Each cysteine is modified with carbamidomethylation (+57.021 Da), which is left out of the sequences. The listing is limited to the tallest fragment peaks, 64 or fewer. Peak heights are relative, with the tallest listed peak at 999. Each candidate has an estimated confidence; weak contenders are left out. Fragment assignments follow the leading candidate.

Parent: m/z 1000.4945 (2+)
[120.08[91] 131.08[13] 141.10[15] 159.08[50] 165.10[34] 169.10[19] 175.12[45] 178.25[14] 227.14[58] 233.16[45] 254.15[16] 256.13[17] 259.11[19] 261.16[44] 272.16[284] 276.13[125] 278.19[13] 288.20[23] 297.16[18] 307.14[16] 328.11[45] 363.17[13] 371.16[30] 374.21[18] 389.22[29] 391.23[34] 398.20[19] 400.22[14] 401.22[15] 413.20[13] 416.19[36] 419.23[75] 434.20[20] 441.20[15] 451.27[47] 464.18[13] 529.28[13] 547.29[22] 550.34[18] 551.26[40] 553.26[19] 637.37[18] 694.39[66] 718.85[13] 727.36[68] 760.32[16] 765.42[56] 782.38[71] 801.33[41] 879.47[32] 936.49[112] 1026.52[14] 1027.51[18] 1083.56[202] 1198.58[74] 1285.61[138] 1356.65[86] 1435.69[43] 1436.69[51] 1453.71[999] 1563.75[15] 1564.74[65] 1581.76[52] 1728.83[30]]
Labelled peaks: 175.12 = y1 | 288.20 = y2 | 451.27 = y3 | 550.34 = y4 | 637.37 = y5 | 694.39 = y6 | 765.42 = y7 | 879.47 = y8 | 936.49 = y9 | 1083.56 = y10 | 1198.58 = y11 | 1285.61 = y12 | 1356.65 = y13 | 1453.71 = y14 | 727.36 = y14++ | 1581.76 = y15 | 1728.83 = y16 | 159.08 = b2 | 272.16 = b3 | 419.23 = b4 | 547.29 = b5 | 1435.69 = y14-H2O | 1436.69 = y14-NH3 | 1563.75 = y15-H2O | 1564.74 = y15-NH3 | 782.38 = y15-H2O++ | 254.15 = b3-H2O | 401.22 = b4-H2O | 529.28 = b5-H2O | 131.08 = a2 | 391.23 = a4 | 141.10 = internal PA-CO | 169.10 = internal PA | 233.16 = internal IF-CO | 256.13 = internal PAS | 261.16 = internal IF | 276.13 = internal FQ | 297.16 = internal QPA | 371.16 = internal PASD | 389.22 = internal IFQ | 120.08 = immonium F
Best hit: SAIFQPASDFGNAGSVYIR
Certainty: 99%
Modified residues: none
Bond coverage: 17 of 18
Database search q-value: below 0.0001
Measured neutral mass: 1998.974 Da
Order not shown by the fragments: S1-A2

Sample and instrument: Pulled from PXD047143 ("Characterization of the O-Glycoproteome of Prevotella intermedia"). Biological source: Prevotella intermedia ATCC 25611 = DSM 20706. For digestion, trypsin was used. Spectra from Orbitrap Fusion Lumos.